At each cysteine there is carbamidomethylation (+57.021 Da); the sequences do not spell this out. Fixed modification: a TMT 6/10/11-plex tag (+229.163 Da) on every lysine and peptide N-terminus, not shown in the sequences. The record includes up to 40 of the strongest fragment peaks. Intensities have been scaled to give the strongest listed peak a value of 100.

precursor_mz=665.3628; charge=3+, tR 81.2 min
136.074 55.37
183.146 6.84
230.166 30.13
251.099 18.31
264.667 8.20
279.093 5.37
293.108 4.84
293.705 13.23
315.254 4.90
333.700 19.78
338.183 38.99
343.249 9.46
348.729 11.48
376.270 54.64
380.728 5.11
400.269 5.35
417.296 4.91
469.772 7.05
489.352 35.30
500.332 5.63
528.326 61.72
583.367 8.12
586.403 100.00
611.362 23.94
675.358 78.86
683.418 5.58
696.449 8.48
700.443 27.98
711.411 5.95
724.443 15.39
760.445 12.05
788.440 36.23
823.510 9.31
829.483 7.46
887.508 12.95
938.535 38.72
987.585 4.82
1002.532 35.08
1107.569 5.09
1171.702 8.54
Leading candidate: LGQM(ox)IVDYENPLK
Confidence in the match: secure, 99%
Mods: oxidation on M4
Formula: C84[13C]8H150N18[15N]2O26S
Cleavages seen: 12 of 12
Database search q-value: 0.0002
Organism: Mus musculus
Neutral mass: 1993.067 Da
Order not shown by the fragments: none
Identified fragments:
136.074  Y immonium
230.166  cleaved tag
251.099  int DY-CO
279.093  int DY
293.108  int YE
293.705  y3²⁺
315.254  a1
343.249  b1
376.270  y1
400.269  b2
489.352  y2
500.332  a3
528.326  b3
586.403  y3
611.362  b4-CH4SO
675.358  b4
683.418  y4-NH3
700.443  y4
724.443  b5-CH4SO
760.445  a5
788.440  b5
823.510  b6-CH4SO
829.483  y5
887.508  b6
938.535  b7-CH4SO
1002.532  b7
1107.569  y7

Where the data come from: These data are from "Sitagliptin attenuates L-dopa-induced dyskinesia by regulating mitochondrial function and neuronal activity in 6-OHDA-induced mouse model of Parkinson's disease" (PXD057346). Species: Mus musculus. The sample: run type: fraction series; material: striatum; mixed conditions: vehicle + L-dopa and sitagliptin + L-dopa; fraction: fraction 03. Enzyme used for proteolysis: trypsin. Data were collected with HCD fragmentation on Orbitrap Exploris 240.